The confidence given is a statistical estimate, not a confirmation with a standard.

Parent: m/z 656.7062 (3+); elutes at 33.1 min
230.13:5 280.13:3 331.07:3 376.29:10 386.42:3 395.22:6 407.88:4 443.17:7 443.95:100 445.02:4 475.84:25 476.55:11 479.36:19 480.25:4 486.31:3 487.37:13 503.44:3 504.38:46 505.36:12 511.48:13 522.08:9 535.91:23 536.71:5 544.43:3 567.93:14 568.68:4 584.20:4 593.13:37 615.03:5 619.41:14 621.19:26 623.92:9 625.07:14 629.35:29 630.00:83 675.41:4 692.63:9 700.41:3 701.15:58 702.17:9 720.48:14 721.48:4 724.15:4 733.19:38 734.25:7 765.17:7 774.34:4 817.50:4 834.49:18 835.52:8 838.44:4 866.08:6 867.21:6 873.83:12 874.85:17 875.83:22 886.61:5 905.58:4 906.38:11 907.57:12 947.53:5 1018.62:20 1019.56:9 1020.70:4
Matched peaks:
m/z 376.29: y(1)+
m/z 504.38: y(2)+
m/z 619.41: y(3)+
m/z 720.48: y(4)+
m/z 834.49: y(5)+
m/z 947.53: y(6)+
m/z 1018.62: y(7)+
m/z 475.84: b(4)++
m/z 511.48: b(5)++
m/z 625.07: b(7)++
m/z 675.41: b(8)++
m/z 733.19: b(9)++
m/z 486.31: y(2)-H2O+
m/z 487.37: y(2)-NH3+
m/z 505.36: y(2)+ isotope
m/z 721.48: y(4)+ isotope
m/z 1019.56: y(7)+ isotope
Peptide: [TMT6plex]-K[TMT6plex]TM[Oxidation]DALNTDQK[TMT6plex]
Probability: 0.99
Chemical formula: C75[13C]12H149N18[15N]3O27S; Precursor error: +0.1 ppm; Explained intensity: 29%; Cleavages seen: 7 of 10; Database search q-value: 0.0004; Measured neutral mass: 1967.097 Da; Residues the ladder does not order: K1-D4

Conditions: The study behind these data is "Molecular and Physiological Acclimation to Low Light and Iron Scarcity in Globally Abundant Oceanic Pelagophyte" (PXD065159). Derived from Pelagomonas calceolata. Sample conditions: strain: CCMP1756; material: cells; medium: Aquil synthetic seawater; mixed conditions: iron replete, deplete and resupply at high and low light, day and night, plus pooled reference; fraction: 9. Proteolytic enzyme: trypsin. Acquisition: CID on LTQ Orbitrap Velos. Expect fragment mass errors of up to 0.5 m/z.